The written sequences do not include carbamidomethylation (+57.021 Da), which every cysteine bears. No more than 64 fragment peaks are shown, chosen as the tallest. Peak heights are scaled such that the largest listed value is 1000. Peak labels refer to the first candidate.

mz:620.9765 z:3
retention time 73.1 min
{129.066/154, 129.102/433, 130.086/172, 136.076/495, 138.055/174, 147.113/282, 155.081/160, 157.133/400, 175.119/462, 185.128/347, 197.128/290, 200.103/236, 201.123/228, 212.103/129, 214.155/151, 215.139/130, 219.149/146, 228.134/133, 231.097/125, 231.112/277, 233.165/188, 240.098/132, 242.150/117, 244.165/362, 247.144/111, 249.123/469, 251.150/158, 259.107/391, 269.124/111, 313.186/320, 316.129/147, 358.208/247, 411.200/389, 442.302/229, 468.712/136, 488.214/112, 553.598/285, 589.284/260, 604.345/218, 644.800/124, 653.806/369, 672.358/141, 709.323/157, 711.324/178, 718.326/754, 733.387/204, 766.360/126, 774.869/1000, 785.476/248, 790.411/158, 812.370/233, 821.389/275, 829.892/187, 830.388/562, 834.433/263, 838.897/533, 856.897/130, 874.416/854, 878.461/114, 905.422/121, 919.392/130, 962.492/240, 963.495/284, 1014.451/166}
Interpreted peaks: {"a2": 157.133, "y1": 175.119, "b2": 185.128, "internal AQ": 200.103, "internal QL-CO": 214.155, "internal ET": 231.097, "internal QL": 242.150, "b3": 313.186, "y6(2+)": 411.200, "y7(2+)": 468.712, "internal QLDM": 488.214, "y9(2+)": 589.284, "y10-H2O(2+)": 644.800, "y10(2+)": 653.806, "y11-H2O(2+)": 709.323, "y11(2+)": 718.326, "y12-NH3(2+)": 766.360, "y12(2+)": 774.869, "y6": 821.389, "y13-H2O(2+)": 829.892, "y13-NH3(2+)": 830.388, "y13(2+)": 838.897, "y14(2+)": 874.416, "y7-NH3": 919.392}
Sequence: IAQLEEQLDMETRER - 0.99
Formula: C76H129N23O29S; Monoisotopic mass: 1859.9047 Da; Precursor error: +1.6 ppm; Share of listed intensity explained: 48%; Cleavages seen: 9 of 14; Species: Sparus aurata; Residues the ladder does not order: Q7-L8, M10-E14
Likely also present: EFGATEFVNPK, charge 2, m/z 619.81; its peaks: y1 147.113, y2 244.165, y3 358.208, y5 604.345, y6 733.387, y7 834.433, y9 962.492

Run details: Taxonomy: Sparus aurata. Sample details: material: skin mucus; treatment: hypoxia. Proteolytic enzyme: trypsin. Analysis was carried out on Q Exactive.